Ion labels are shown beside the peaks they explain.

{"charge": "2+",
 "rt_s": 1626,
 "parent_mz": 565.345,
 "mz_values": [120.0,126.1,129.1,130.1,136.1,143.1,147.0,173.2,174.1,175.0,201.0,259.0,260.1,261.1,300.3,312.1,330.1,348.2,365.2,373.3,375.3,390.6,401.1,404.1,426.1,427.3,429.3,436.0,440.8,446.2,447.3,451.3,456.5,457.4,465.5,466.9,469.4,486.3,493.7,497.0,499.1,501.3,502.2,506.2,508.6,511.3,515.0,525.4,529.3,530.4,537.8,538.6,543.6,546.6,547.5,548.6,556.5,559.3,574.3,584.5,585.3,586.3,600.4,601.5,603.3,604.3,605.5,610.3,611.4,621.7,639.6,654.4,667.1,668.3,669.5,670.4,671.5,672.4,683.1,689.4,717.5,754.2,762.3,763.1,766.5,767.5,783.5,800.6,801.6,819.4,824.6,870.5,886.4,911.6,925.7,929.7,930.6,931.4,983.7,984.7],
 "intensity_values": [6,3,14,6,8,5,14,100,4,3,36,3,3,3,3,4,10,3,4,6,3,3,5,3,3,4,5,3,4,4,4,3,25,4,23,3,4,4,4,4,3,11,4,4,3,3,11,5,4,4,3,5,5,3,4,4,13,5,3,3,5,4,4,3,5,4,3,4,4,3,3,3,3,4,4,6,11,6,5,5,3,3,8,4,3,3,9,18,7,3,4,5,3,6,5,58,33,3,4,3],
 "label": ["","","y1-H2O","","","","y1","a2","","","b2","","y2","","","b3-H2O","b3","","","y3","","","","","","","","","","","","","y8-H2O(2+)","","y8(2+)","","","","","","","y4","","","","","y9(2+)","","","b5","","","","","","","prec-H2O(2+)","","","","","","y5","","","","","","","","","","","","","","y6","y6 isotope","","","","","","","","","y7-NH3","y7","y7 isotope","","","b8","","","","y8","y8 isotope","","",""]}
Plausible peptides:
- TVEEAVKLLK (prob. 99%)
PTMs: none
Formula: C51H92N12O16
Calculated mass: 1128.6754 Da
Bond coverage: 9 of 9
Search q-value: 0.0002
Protein: Penicillin-binding protein transpeptidase (Ccel_0478, B8I6G8)
Species: Ruminiclostridium cellulolyticum
Measured neutral mass: 1128.675 Da
Stretches of unproven order: none

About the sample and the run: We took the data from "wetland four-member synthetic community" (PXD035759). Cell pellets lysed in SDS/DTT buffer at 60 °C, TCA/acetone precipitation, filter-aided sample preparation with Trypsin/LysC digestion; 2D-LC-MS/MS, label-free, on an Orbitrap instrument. Experimental condition: organism: Ruminiclostridium cellulolyticum + Desulfovibrio vulgaris + Methanospirillum hungatei + Methanosaeta concilii; strain: H10 + Hildenborough + JF-1 + GP6; material: cells (quad-culture cell pellet); medium: modified VM medium with 10 g/L cellulose. The digest was prepared with trypsin. The instrument was LTQ Orbitrap Elite, and the fragmentation method was HCD. Fragment m/z values are accurate only to about 0.5.